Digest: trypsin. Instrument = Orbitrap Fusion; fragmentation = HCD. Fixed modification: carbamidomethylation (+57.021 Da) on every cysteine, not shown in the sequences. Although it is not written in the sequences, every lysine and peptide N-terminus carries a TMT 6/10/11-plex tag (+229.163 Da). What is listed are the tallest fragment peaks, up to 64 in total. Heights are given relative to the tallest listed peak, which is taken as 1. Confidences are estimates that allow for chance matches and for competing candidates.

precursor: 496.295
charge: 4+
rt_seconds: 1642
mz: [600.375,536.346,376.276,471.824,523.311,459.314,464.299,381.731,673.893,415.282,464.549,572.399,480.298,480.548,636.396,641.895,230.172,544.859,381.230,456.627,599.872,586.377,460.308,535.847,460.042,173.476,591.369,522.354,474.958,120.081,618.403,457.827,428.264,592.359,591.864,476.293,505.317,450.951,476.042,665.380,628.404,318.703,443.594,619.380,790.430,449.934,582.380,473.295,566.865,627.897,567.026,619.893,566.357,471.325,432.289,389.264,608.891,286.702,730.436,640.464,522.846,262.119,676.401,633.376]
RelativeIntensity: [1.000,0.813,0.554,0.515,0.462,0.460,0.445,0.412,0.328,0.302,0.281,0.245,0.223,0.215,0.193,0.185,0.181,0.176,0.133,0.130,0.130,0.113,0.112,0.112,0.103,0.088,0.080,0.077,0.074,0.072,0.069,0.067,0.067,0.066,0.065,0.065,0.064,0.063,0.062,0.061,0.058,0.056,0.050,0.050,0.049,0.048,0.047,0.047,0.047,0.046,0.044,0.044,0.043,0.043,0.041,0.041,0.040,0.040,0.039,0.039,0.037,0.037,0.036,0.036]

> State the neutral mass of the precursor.
1981.151 Da, which is the difference m/z − 1.00728 multiplied by 4.

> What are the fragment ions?
230.17,whole tag
286.70,y3-CH4SO(2+)
318.70,y3(2+)
376.28,y1
415.28,b3(2+)
459.31,y2-CH4SO
471.82,b4(2+)
480.30,p-CH4SO(4+)
480.55,p-CH4SO(4+) iso1
523.31,y2
536.35,b5(2+)
572.40,y3-CH4SO
591.37,b6-H2O(2+)
591.86,b6-NH3(2+)
600.38,b6(2+)
636.40,y3
665.38,b7-NH3(2+)
673.89,b7(2+)
730.44,b8(2+)

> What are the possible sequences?
1. LEKLEQM[Oxidation]LM[Oxidation]K [99%]

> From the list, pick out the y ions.
y1, y2 and y3.

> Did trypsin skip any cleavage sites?
1 altogether: after K3.

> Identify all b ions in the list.
b3, b4, b5, b6, b7 and b8.